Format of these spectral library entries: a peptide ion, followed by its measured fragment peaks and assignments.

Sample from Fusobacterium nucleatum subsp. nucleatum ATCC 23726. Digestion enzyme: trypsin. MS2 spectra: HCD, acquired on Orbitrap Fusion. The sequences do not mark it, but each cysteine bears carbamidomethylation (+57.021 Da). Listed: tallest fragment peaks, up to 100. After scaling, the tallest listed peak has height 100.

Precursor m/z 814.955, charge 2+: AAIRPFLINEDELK
136.076 / 11 | 147.106 / 1 | 147.113 / 42 y1 | 155.082 / 1 | 172.108 / 2 | 173.453 / 5
183.149 / 27 | 201.124 / 2 | 211.144 / 20 | 213.124 / 1 | 215.139 / 2 | 217.082 / 2
217.134 / 4 | 228.135 / 2 | 229.155 / 2 | 233.129 / 2 | 233.165 / 2 | 242.187 / 4 y2-H2O
244.093 / 4 | 245.077 / 3 | 245.129 / 13 | 248.161 / 2 | 252.110 / 3 | 253.167 / 2
260.197 / 26 y2 | 261.123 / 2 | 283.144 / 34 | 295.145 / 1 | 311.140 / 33 | 330.217 / 2
339.240 / 4 | 357.250 / 100 | 358.213 / 8 internal-PFL | 359.121 / 3 internal-NED | 363.189 / 1 | 371.230 / 5 y3-H2O
376.222 / 2 | 384.272 / 1 a4 | 389.240 / 3 y3 | 392.197 / 2 | 397.162 / 1 | 408.193 / 4
412.268 / 8 b4 | 413.185 / 1 | 415.175 / 1 | 420.192 / 4 | 440.197 / 1 | 458.208 / 4
463.253 / 2 | 471.294 / 4 internal-PFLI | 472.205 / 1 internal-INED | 486.308 / 4 | 488.163 / 2 internal-NEDE | 504.269 / 3 y4
504.319 / 29 | 521.279 / 1 | 526.270 / 2 | 527.266 / 3 | 555.261 / 4 | 628.396 / 1 a6
641.291 / 1 | 645.264 / 3 | 651.389 / 3 | 656.389 / 4 b6 | 666.358 / 1 | 684.368 / 1
741.478 / 4 a7 | 746.368 / 1 | 747.354 / 6 y6 | 754.376 / 3 | 760.436 / 3 | 769.473 / 16 b7
799.395 / 3 | 808.327 / 4 | 811.396 / 3 | 854.563 / 7 a8 | 860.434 / 1 y7 | 869.401 / 18
876.402 / 1 | 882.557 / 12 b8 | 898.466 / 3 | 912.439 / 1 | 921.415 / 3 | 927.531 / 2
969.466 / 2 | 989.488 / 2 | 996.600 / 6 b9 | 1023.473 / 2 | 1093.463 / 2 | 1097.650 / 4 a10
1125.641 / 4 b10 | 1127.530 / 2 | 1217.643 / 3 y10 | 1222.560 / 2 | 1240.670 / 22 b11 | 1291.526 / 2
1341.712 / 6 a12 | 1369.712 / 20 b12 | 1454.801 / 5 a13 | 1482.798 / 3 b13
Est. probability: 0.99